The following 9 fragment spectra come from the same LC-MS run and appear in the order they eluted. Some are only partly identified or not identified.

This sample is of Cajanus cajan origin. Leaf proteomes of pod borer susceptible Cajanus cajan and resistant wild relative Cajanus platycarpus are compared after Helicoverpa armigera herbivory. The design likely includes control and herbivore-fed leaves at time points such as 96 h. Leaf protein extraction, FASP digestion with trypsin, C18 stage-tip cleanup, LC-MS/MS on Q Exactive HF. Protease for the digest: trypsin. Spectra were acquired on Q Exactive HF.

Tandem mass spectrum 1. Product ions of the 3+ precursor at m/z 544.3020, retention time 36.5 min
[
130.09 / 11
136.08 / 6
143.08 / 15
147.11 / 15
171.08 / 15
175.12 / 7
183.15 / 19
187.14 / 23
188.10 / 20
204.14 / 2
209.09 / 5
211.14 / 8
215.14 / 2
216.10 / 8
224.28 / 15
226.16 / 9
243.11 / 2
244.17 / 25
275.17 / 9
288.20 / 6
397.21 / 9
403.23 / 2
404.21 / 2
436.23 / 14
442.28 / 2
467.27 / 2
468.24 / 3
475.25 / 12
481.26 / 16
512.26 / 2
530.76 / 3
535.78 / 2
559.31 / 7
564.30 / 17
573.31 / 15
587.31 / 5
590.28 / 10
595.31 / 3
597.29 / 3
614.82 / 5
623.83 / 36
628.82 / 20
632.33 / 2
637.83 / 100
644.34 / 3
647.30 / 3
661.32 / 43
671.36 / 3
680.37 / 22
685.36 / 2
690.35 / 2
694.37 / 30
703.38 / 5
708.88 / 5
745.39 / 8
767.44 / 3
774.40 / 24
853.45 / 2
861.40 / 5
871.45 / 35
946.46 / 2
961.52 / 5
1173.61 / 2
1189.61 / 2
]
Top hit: TIARPVEH[+57.0215]PSELPK [moderate, 75%]; or something else [very weak, 25%]
Fragment assignments: 147.11 y1, 244.17 y2, 595.31 y10^2, 708.88 y12^2, 215.14 b2, 442.28 b4, 767.44 b7, 961.52 b8, 481.26 b8^2, 573.31 b10^2, 637.83 b11^2, 694.37 b12^2, 130.09 y1-NH3, 226.16 y2-H2O, 564.30 b10-H2O^2, 628.82 b11-H2O^2, 685.36 b12-H2O^2, 187.14 a2, 183.15 int. LP-CO, 211.14 int. LP

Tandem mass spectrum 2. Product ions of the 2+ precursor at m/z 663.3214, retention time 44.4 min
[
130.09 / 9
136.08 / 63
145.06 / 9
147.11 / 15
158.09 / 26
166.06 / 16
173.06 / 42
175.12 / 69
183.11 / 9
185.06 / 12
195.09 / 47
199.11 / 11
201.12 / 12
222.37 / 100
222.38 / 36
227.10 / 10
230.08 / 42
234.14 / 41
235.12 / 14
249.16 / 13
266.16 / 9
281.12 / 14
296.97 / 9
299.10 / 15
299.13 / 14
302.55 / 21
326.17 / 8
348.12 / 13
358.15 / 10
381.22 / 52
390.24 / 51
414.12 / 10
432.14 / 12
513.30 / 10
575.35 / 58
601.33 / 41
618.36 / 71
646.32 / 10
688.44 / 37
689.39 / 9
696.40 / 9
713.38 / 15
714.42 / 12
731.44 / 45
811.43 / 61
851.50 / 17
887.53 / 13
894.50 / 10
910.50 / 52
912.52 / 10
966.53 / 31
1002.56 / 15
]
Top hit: DGGSDYLGK[+43.0058]GVSK [strong, 90%]
Theoretical neutral mass: 1324.6259 Da; Cleavages seen: 8 of 12; Protein match: phosphopyruvate hydratase (KK1_010181, A0A151TV65)
Fragment assignments: 147.11 y1, 234.14 y2, 390.24 y4, 618.36 y6, 731.44 y7, 894.50 y8, 173.06 b2, 230.08 b3, 432.14 b5, 130.09 y1-NH3, 601.33 y6-NH3, 714.42 y7-NH3, 299.10 b4-H2O, 414.12 b5-H2O, 145.06 a2, 136.08 Imm-Y

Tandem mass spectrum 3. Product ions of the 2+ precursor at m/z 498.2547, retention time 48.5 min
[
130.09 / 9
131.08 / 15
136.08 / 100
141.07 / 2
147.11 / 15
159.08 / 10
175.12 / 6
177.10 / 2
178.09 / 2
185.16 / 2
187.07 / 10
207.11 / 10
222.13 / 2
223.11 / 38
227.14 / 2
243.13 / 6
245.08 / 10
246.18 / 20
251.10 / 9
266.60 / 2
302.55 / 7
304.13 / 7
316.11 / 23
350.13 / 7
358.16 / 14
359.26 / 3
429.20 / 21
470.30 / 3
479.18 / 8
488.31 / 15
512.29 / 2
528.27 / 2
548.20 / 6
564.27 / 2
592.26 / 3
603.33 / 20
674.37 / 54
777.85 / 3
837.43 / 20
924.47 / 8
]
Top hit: ASYADELVK [very strong, 99%]
Theoretical neutral mass: 994.4971 Da; Cleavages seen: 8 of 8; Protein match: Fructose-bisphosphate aldolase (KK1_019547, A0A151TD22)
Fragment assignments: 147.11 y1, 246.18 y2, 359.26 y3, 488.31 y4, 603.33 y5, 674.37 y6, 837.43 y7, 924.47 y8, 159.08 b2, 130.09 y1-NH3, 470.30 y4-H2O, 141.07 b2-H2O, 304.13 b3-H2O, 131.08 a2, 187.07 int. AD, 223.11 int. SY-CO, 243.13 int. EL, 245.08 int. DE, 251.10 int. SY, 316.11 int. ADE, 350.13 int. YAD, 358.16 int. DEL, 429.20 int. ADEL, 479.18 int. YADE, 136.08 Imm-Y

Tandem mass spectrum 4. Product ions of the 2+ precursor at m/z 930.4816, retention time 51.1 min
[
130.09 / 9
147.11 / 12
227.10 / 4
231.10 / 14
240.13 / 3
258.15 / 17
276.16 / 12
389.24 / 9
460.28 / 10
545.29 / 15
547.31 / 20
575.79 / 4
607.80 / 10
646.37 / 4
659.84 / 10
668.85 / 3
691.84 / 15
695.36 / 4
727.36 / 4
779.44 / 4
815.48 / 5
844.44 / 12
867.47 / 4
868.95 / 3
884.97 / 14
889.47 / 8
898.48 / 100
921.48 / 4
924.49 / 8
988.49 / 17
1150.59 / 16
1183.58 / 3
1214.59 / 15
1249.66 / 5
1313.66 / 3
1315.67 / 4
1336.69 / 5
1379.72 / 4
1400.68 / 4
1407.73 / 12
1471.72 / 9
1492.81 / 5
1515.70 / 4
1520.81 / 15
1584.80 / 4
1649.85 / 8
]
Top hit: M[+15.9949]R[+14.0157]INPTTSGPEVSALEK [strong, 85%]; or something else [very weak, 15%]
Theoretical neutral mass: 1858.9459 Da; Cleavages seen: 9 of 16
Fragment assignments: 147.11 y1, 276.16 y2, 389.24 y3, 460.28 y4, 547.31 y5, 646.37 y6, 1315.67 y13, 545.29 b4, 844.44 b7, 988.49 b9, 1214.59 b11, 607.80 b11^2, 1313.66 b12, 1400.68 b13, 1471.72 b14, 1584.80 b15, 130.09 y1-NH3, 258.15 y2-H2O, 867.47 b8-CH4SO, 924.49 b9-CH4SO, 1150.59 b11-CH4SO, 1249.66 b12-CH4SO, 1336.69 b13-CH4SO, 691.84 b13-H2O^2, 1407.73 b14-CH4SO, 727.36 b14-H2O^2, 1520.81 b15-CH4SO, 1649.85 b16-CH4SO, 898.48 parent-CH4SO^2, 921.48 parent-H2O^2, 227.10 int. PE

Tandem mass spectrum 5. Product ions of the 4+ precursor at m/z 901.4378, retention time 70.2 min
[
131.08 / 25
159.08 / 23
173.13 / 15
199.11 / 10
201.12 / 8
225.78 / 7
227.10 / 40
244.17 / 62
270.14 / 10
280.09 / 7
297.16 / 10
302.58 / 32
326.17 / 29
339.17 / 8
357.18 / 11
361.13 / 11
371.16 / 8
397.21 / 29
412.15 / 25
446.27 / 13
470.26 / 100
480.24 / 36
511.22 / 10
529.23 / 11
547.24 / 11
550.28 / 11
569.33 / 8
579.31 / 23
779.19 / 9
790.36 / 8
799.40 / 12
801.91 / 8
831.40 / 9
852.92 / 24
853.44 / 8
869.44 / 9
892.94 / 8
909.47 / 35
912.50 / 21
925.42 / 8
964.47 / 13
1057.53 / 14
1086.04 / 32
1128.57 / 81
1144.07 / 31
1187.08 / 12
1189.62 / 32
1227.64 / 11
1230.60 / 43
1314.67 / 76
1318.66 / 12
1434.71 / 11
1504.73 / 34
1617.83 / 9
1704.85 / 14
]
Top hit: SASDSVPEVATVSSN[+0.9840]GPAQLSIADEPKEEHVPEPK [strong, 90%]
Theoretical neutral mass: 3601.7271 Da; Cleavages seen: 16 of 34; Protein match: NAD(P)-binding domain-containing protein (KK1_012326, A0A151TGD5)
Fragment assignments: 244.17 y2, 470.26 y4, 569.33 y5, 964.47 y8, 1189.62 y10, 397.21 y10^3, 1318.66 y11, 1504.73 y13, 1617.83 y14, 1704.85 y15, 852.92 y15^2, 909.47 y16^2, 1057.53 y19^2, 1086.04 y20^2, 1187.08 y22^2, 159.08 b2, 361.13 b4, 547.24 b6, 1230.60 b13, 529.23 b6-H2O, 925.42 b10-H2O, 131.08 a2, 173.13 int. TV-CO, 199.11 int. PE-CO, 201.12 int. TV, 227.10 int. PE, 297.16 int. PAQ, 326.17 int. VPE

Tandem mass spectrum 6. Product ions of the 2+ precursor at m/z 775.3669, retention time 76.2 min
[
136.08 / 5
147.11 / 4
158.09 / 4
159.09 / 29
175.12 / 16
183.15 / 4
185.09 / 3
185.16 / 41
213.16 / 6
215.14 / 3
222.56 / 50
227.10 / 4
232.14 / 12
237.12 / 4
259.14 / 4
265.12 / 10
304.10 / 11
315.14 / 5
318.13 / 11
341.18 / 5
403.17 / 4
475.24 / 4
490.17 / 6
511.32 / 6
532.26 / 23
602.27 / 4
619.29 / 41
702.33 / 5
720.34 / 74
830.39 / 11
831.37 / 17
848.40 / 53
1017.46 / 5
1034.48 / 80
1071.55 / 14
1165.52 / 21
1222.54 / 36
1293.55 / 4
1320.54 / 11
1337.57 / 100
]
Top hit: VLN[+0.9840]GMWQTSGGWGR [very strong, 99%]
Theoretical neutral mass: 1548.7143 Da; Cleavages seen: 11 of 13; Protein match: NADP-dependent oxidoreductase domain-containing protein (KK1_040489, A0A151R6K6)
Fragment assignments: 175.12 y1, 232.14 y2, 475.24 y4, 532.26 y5, 619.29 y6, 720.34 y7, 848.40 y8, 1034.48 y9, 1165.52 y10, 1222.54 y11, 1337.57 y12, 213.16 b2, 702.33 b6, 830.39 b7, 158.09 y1-NH3, 602.27 y6-NH3, 831.37 y8-NH3, 1017.46 y9-NH3, 1320.54 y12-NH3, 185.16 a2, 304.10 int. N[+0.9840]GM, 315.14 int. WQ, 318.13 int. MW, 490.17 int. N[+0.9840]GMW, 159.09 Imm-W

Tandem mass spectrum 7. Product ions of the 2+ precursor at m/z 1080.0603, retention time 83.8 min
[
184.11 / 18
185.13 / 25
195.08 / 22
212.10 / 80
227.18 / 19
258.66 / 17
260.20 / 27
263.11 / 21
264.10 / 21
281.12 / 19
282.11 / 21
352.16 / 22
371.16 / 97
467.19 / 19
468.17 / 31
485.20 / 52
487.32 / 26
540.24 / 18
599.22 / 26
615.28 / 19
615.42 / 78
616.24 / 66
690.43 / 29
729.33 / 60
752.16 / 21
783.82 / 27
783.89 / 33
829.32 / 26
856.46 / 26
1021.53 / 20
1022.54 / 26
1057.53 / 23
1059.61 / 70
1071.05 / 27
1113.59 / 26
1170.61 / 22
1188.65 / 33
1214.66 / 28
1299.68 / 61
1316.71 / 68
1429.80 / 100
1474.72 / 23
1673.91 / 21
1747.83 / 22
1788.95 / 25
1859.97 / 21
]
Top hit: NPSADMLLQESELDKNILK isolated at M+1 [weak, 50%]; or NPSADMLLQESELDKNLIK isolated at M+1 [weak, 50%]
I/L variants: identical fragment masses.
Fragment assignments for the leading candidate: 260.20 y2, 487.32 y4, 615.42 y5, 1059.61 y9, 1188.65 y10, 1316.71 y11, 1429.80 y12, 1673.91 y14, 1788.95 y15, 1859.97 y16, 1022.54 y18^2, 212.10 b2, 485.20 b5, 616.24 b6, 729.33 b7, 1299.68 y11-NH3, 195.08 b2-NH3, 281.12 b3-H2O, 282.11 b3-NH3, 352.16 b4-H2O, 467.19 b5-H2O, 468.17 b5-NH3, 599.22 b6-NH3, 184.11 a2, 1071.05 parent-NH3^2, 227.18 int. LL, 371.16 int. PSAD, 615.28 int. PSADML

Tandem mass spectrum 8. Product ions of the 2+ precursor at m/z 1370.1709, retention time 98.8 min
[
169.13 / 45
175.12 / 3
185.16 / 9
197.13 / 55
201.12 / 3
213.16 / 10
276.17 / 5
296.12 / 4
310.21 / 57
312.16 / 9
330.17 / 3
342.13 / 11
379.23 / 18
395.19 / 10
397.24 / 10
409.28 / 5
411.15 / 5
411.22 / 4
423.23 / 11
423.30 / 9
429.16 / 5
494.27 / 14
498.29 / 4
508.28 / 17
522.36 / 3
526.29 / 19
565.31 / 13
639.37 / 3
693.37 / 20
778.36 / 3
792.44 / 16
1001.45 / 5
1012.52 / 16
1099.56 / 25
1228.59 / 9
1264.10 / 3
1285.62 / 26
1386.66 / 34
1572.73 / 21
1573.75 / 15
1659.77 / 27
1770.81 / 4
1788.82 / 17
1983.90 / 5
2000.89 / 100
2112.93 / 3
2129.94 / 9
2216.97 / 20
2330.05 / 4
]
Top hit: IVPVLSEPDESWTGESGYVQAAFTR isolated at M+1 [very strong, 99%]
Theoretical neutral mass: 2737.3235 Da; Cleavages seen: 21 of 24; Protein match: Fruit protein pKIWI502 family (KK1_007795, A0A151U738)
Fragment assignments: 175.12 y1, 276.17 y2, 423.23 y3, 494.27 y4, 565.31 y5, 693.37 y6, 792.44 y7, 1012.52 y9, 1099.56 y10, 1228.59 y11, 1285.62 y12, 1386.66 y13, 1572.73 y14, 1659.77 y15, 1788.82 y16, 2000.89 y18, 2129.94 y19, 2216.97 y20, 2330.05 y21, 213.16 b2, 310.21 b3, 409.28 b4, 522.36 b5, 778.36 y14-NH3^2, 1770.81 y16-H2O, 2112.93 y19-NH3, 185.16 a2, 169.13 int. VP-CO, 197.13 int. VP, 201.12 int. LS, 312.16 int. LSE-H2O, 330.17 int. LSE, 342.13 int. EPD, 397.24 int. PVLS, 429.16 int. SEPD, 526.29 int. PVLSE

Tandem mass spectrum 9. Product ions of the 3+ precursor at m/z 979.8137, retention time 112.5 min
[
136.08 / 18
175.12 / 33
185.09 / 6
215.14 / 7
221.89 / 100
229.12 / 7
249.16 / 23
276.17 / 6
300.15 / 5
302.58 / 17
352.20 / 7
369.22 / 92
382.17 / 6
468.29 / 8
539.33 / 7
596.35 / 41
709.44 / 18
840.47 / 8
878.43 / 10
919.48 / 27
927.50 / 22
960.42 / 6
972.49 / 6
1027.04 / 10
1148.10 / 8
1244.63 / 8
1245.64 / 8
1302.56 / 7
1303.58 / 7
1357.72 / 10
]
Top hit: YIPSNTFSYYDQVLDTTAM[+15.9949]LGAVPPR isolated at M+2 [strong, 90%]
Theoretical neutral mass: 2934.4110 Da; Cleavages seen: 9 of 25; Protein match: 5-methyltetrahydropteroyltriglutamate--homocysteine S-methyltransferase (KK1_014786, A0A151SX55)
Fragment assignments: 175.12 y1, 369.22 y3, 468.29 y4, 539.33 y5, 596.35 y6, 709.44 y7, 927.50 y9, 1244.63 y12, 1357.72 y13, 352.20 y3-NH3, 249.16 a2, 185.09 int. PS, 229.12 int. LD, 136.08 Imm-Y, 1245.64 y12 13C